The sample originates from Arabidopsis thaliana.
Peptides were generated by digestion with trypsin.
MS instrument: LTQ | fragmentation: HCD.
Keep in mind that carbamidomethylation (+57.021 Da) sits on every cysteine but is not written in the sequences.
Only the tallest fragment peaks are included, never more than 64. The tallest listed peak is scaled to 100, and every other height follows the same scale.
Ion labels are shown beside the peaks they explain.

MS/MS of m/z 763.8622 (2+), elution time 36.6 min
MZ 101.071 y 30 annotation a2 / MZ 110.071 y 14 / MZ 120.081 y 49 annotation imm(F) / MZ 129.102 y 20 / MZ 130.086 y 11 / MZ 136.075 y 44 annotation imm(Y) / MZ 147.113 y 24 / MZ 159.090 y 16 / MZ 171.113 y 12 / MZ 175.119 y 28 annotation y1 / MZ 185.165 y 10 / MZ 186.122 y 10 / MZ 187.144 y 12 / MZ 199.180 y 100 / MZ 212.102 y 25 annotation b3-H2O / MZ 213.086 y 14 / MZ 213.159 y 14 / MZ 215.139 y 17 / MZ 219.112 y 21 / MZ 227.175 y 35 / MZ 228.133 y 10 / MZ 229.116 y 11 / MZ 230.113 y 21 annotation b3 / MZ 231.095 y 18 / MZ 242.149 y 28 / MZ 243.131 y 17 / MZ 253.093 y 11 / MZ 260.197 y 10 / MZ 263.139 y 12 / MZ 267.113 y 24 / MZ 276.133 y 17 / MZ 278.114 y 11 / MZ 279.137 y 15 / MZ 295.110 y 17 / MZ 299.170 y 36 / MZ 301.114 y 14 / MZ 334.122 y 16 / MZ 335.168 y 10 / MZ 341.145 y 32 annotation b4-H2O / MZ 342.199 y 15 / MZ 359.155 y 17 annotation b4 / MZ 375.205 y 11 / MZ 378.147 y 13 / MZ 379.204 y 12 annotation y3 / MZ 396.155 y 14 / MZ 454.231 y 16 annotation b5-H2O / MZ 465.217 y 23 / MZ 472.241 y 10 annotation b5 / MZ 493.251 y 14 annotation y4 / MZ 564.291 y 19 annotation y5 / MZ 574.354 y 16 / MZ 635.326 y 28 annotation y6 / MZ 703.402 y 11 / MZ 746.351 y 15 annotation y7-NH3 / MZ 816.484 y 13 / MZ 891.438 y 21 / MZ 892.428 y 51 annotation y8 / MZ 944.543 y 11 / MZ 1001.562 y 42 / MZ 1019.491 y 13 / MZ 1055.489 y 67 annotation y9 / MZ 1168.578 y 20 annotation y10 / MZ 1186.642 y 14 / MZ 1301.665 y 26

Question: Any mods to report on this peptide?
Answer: No modifications to list.

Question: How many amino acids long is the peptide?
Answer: The peptide has 14 residues.

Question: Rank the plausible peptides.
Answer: GATELYEQAANGFR (near certain)

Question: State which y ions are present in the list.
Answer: y1, y3, y4, y5, y6, y8, y9 and y10.

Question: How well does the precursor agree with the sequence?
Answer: Using the theoretical m/z of 763.8653, one obtains an error of -4.1 ppm.